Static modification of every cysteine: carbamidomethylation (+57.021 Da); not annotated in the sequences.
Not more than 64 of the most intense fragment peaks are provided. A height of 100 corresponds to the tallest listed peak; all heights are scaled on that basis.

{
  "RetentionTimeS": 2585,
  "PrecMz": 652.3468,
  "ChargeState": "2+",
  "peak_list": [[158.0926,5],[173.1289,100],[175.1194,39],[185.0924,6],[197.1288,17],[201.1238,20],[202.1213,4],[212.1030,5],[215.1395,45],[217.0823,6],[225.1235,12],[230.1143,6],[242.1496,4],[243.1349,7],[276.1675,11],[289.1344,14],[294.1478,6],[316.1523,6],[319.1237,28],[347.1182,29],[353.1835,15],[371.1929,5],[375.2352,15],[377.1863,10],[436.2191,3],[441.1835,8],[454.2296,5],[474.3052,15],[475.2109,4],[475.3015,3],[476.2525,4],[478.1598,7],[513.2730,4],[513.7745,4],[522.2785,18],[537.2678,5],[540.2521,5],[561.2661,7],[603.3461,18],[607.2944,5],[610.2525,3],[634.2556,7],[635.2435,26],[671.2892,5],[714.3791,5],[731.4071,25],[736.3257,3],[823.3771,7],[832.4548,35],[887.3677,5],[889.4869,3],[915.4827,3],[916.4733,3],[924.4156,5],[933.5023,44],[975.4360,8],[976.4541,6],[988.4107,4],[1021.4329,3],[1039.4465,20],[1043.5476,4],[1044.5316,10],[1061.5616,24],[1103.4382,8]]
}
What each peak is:
  158.09 y1-NH3
  175.12 y1
  202.12 int(QT-CO)
  212.10 int(QT-H2O)
  215.14 a2
  225.12 b2-H2O
  230.11 int(QT)
  242.15 int(IQ)
  243.13 b2
  276.17 y2
  353.18 b3-H2O
  371.19 b3
  375.24 y3
  454.23 b4-H2O
  474.31 y4
  522.28 y9-H2O++
  603.35 y5
  714.38 y6-NH3
  731.41 y6
  832.45 y7
  916.47 y8-NH3
  933.50 y8
  1043.55 y9-H2O
  1044.53 y9-NH3
  1061.56 y9
Potential peptides:
1) EIQTTQEVVTR	firm
Mods: none; Elemental formula: C54H94N16O21; Calculated monoisotopic mass: 1302.6779 Da; Bonds covered: 9 of 10; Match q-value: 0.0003; Protein match: Lamin Dm0 (101743323, A0A8R1WPW6); Position in protein: 91-101; Precursor neutral mass: 1302.679 Da
Further peaks fit a co-eluting peptide: TVDTSEMVM[+15.9949]M[+15.9949]K/2 at m/z 652.28, with b2 201.12, y2 294.15, b3 316.15, y3 441.18, y4 540.25, y7 887.37, y9 1103.44

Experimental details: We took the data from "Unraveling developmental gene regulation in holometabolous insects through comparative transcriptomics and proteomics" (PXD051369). The biological material was derived from Bombyx mori. Protease for the digest: trypsin. Acquisition: HCD on Orbitrap Exploris 480.